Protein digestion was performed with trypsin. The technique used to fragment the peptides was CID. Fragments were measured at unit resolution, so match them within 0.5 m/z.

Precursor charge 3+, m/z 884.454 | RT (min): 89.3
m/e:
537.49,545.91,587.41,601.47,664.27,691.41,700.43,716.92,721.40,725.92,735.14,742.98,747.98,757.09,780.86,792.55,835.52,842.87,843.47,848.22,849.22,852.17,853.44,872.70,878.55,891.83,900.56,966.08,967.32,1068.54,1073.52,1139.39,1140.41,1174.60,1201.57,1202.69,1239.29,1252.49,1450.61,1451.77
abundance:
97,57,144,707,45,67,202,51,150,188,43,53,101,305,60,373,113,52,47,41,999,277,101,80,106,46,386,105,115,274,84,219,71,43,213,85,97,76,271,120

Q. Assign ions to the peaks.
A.
- y5, 664.27
- y6 +G, 721.40
- y7 +M, 852.17
- y8 +D, 967.32
- y10 +AT, 1139.39
- y11 +L, 1252.49
- y13 +PT, 1450.61
- y13++, 725.92
- b6, 853.44
- b8 +GY, 1073.52
- b8++, 537.49
- b9 +Q, 1201.57
- b9++, 601.47
- b11++ +PT, 700.43
- b12++ +L, 757.09
- b13++ +A, 792.55
- b14++ +T, 842.87
- b15++ +D, 900.56
- b16++ +M, 966.08
- b20++, 1174.60
- b21++ +E, 1239.29
- y13-H2O++, 716.92
- y14-H2O++, 780.86
- b6-H2O, 835.52
- b11-H2O++, 691.41
- b12-H2O++, 747.98
- prec-H2O+++, 878.55
- y10 iso1, 1140.41
- b9 iso1, 1202.69
- y13 iso1, 1451.77

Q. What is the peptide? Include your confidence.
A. {"[+229.1629]-RIPSAVGYQPTLATDMGTMQER": 0.99}

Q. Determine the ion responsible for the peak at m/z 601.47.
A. m/z 601.47 = b9++; the first 9 residues (RIPSAVGYQ), charge 2+.